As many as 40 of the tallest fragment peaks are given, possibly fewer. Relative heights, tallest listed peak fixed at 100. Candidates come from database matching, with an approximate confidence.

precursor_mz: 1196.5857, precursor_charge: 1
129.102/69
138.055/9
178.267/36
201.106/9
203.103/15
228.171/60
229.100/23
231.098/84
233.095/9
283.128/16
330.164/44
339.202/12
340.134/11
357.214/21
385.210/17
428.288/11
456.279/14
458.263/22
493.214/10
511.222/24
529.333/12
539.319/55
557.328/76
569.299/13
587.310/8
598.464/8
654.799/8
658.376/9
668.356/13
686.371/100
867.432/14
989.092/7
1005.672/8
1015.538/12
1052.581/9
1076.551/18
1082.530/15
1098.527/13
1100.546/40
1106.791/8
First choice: TEVKVEPMTY
Probability: 99%
Molecular formula: C53H85N11O18S | Share of listed intensity explained: 67% | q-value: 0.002 | From protein: Kinetochore-associated protein DSN1 homolog (DSN1, Q9H410) | Taxon: Homo sapiens | Observed mass: 1195.578 Da | Order not fixed by the main ion series: T1-E2, P7-M8, T9-Y10
Peak labels:
- 201.106: int. PM-CO
- 203.103: a2+
- 228.171: int. VK
- 229.100: int. PM
- 231.098: b2+
- 233.095: int. MT
- 283.128: y2+
- 330.164: b3+
- 339.202: int. EVK-H2O
- 357.214: int. EVK
- 456.279: int. EVKV
- 458.263: b4+
- 493.214: y4-H2O+
- 511.222: y4+
- 529.333: a5+
- 539.319: b5-H2O+
- 557.328: b5+
- 658.376: a6+
- 668.356: b6-H2O+
- 686.371: b6+
- 867.432: y7+

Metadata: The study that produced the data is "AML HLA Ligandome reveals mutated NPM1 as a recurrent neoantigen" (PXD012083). The sample is from Homo sapiens. Experimental condition: clinical group: acute myeloid leukemia; extract: HLA-bound peptides (immunoprecipitation). Take into account that no protease digestion was applied to these peptides. Ion dissociation was performed by HCD.